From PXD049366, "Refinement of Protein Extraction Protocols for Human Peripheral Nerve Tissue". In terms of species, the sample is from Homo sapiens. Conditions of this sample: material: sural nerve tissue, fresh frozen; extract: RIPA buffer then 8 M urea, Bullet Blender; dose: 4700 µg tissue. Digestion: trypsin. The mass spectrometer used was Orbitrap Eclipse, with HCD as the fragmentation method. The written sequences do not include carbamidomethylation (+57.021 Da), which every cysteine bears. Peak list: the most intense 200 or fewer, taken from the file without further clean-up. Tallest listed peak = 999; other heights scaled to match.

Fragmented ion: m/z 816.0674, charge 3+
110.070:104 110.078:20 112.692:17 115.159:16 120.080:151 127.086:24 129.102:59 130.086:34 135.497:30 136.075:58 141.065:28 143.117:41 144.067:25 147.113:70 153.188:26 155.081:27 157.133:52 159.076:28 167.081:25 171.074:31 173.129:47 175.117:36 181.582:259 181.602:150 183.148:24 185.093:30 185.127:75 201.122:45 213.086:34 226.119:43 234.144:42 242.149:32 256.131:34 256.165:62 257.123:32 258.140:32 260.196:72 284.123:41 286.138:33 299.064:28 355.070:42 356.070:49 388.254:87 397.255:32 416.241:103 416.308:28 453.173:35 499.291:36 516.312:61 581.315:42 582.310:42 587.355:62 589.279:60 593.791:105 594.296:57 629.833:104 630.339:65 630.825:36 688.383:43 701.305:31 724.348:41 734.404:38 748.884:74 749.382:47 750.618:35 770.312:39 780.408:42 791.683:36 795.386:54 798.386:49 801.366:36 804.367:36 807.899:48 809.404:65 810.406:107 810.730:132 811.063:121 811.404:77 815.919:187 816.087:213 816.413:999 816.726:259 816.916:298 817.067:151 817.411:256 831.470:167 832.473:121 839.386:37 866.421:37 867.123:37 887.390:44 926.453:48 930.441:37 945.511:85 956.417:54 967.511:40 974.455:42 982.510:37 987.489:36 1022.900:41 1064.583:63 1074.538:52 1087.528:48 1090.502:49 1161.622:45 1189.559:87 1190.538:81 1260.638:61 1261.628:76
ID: VSN[Ammonia-loss]GAGTMSVSLVADENPFAQGALK
Match probability: 70%
Could also be: another sequence or form (30%)
Measured neutral mass: 2445.180 Da
Ion assignments: 147.113 [y1], 260.196 [y2], 388.254 [y4], 516.312 [y5], 587.355 [y6], 734.404 [y7], 831.470 [y8], 416.241 [y8 2+], 945.511 [y9], 1074.538 [y10], 1189.559 [y11], 1260.638 [y12], 630.825 [y12 2+], 780.408 [y15 2+], 284.123 [b3], 701.305 [b8], 887.390 [b10], 1087.528 [b12], 129.102 [y1-H2O], 130.086 [y1-NH3], 499.291 [y5-NH3], 770.312 [b9-H2O], 956.417 [b11-H2O], 256.131 [a3], 810.406 [precursor-NH3 3+], 242.149 [int(GAL)], 257.123 [int(AQG)], 286.138 [int(VAD)], 120.080 [imm. F], 832.473 [y8 13C]